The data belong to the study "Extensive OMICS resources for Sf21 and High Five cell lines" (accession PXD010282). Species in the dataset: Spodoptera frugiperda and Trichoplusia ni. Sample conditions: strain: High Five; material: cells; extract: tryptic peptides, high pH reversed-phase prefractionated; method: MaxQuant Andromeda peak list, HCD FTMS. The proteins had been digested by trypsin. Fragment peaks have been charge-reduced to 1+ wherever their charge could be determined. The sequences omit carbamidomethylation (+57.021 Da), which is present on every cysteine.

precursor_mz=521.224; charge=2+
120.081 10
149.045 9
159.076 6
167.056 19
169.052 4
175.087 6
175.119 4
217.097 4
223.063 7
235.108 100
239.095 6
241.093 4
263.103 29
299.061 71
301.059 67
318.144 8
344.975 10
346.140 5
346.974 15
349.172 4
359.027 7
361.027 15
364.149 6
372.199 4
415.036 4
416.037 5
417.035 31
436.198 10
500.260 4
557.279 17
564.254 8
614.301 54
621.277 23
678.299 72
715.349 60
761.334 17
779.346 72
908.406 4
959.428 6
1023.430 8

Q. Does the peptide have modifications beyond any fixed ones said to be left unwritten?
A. Yes, specifically oxidation on M8.

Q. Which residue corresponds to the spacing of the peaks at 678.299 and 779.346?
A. The gap comes to 101.047. The residue that fits is threonine (T), residue mass 101.048.

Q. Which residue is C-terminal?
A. Arginine, R.

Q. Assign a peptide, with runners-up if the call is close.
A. DFTGGQNM(ox)R - 0.99

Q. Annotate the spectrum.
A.
y(1) 175.119
y(3) 436.198
y(4) 564.254
y(5) 621.277
y(6) 678.299
y(7) 779.346
b(2) 263.103
b(3) 364.149
y(3)-CH4SO 372.199
y(4)-CH4SO 500.260
y(5)-CH4SO 557.279
y(6)-CH4SO 614.301
y(7)-CH4SO 715.349
y(7)-H2O 761.334
y(8)-H2O 908.406
b(3)-H2O 346.140
a(2) 235.108
internal-TG 159.076
F immonium 120.081

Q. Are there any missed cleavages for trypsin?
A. No, none.

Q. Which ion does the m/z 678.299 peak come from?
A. The peak at m/z 678.299 is the ion y(6), which here means the last 6 residues (GGQNMR), charge 1+.